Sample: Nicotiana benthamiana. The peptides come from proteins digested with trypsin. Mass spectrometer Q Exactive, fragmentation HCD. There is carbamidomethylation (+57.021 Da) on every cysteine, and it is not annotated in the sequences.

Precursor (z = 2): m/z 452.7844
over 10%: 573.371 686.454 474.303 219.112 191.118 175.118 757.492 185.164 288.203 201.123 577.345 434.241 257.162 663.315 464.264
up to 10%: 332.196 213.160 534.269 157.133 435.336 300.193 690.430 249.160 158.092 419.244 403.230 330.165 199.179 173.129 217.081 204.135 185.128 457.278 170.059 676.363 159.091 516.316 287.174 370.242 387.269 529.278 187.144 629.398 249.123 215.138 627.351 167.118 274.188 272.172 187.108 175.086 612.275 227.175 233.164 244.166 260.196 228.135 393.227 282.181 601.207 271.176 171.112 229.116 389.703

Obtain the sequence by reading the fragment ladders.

The precursor m/z of 452.7844 at charge 2+ translates to a neutral mass of 903.554 Da.

y ladder from the C-terminus, baseline water + proton = 19.018:
y1 175.118: +156.100 = R
y2 274.188: +99.070 = V
y3 387.269: +113.081 = L/I
y4 474.303: +87.034 = S
y5 573.371: +99.068 = V
y6 686.454: +113.083 = L/I
y7 757.492: +71.038 = A
Beyond the last y ion, up to the whole peptide (MH+): 147.07 = F

b series read N-terminus first; origin at a proton (1.007):
b2 219.112: +218.105 = tentatively A + F, order unknown
b3 332.196: +113.084 = L/I

Result: FAIVSLVR, 903.554 Da (calculated). The masses do not tell L from I, so that choice is not read from the ladders.

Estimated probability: 0.99
Assignments:
- y1 +R, 175.118
- y2 +V, 274.188
- y3 +L, 387.269
- y4 +S, 474.303
- y5 +V, 573.371
- y6 +I, 686.454
- y7 +A, 757.492
- b2 +FA, 219.112
- b3 +I, 332.196
- y1-NH3, 158.092
- y2-NH3, 257.162
- y3-NH3, 370.242
- y4-NH3, 457.278
- a2, 191.118
- internal AI-CO, 157.133
- internal AI, 185.128
- internal IV-CO, 185.164
- internal VS, 187.108
- internal IV, 213.160
- internal IVS-H2O, 282.181
- internal IVS, 300.193
Likely interfering peptide: TVELAAFR, 2+, precursor 453.76. Ions: b2 201.123, b3 330.165, y3 393.227, y4 464.264, y5 577.345